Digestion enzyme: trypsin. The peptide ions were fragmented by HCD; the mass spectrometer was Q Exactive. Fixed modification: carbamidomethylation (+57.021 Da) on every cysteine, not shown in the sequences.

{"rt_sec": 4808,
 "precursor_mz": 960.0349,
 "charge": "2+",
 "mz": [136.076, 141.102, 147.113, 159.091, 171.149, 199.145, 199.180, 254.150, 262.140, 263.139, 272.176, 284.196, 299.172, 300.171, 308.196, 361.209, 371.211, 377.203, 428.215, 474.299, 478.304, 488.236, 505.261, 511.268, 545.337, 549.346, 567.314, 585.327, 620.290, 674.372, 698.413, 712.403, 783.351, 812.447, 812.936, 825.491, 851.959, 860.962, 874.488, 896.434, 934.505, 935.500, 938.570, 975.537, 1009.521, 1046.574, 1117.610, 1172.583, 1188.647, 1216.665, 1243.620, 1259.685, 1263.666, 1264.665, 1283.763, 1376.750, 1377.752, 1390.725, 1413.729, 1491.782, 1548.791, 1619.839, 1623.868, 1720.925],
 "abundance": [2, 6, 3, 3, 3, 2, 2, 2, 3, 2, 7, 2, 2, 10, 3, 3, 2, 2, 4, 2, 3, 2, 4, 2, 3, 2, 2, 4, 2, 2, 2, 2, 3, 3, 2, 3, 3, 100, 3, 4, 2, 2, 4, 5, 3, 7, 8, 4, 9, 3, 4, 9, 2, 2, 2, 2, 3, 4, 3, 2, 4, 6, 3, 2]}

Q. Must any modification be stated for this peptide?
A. No, there is none to report.

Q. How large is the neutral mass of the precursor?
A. 1918.055 Da; that is (m/z − 1.00728) times 2.

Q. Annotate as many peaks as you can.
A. 147.113 [y1 +K] | 377.203 [y3 +TE] | 505.261 [y4 +Q] | 620.290 [y5 +D] | 783.351 [y6 +Y] | 896.434 [y7 +I] | 1009.521 [y8 +I] | 1172.583 [y9 +Y] | 1243.620 [y10 +A] | 1413.729 [y12 +GL] | 1623.868 [y14 +PL] | 1720.925 [y15 +P] | 860.962 [y15++] | 199.145 [b2 +VV] | 488.236 [y4-NH3] | 851.959 [y15-H2O++] | 171.149 [a2] | 284.196 [int(LGL)] | 308.196 [int(PPL)] | 478.304 [int(PPLGL)] | 136.076 [Y immonium]

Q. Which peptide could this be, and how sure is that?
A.
  VVPPLGLAYIIYDQTEK (prob. 0.99)

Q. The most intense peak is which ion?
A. m/z 860.962 is labelled y15++, which refers to the last 15 residues (PPLGLAYIIYDQTEK), charge 2+.

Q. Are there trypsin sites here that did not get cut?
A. No.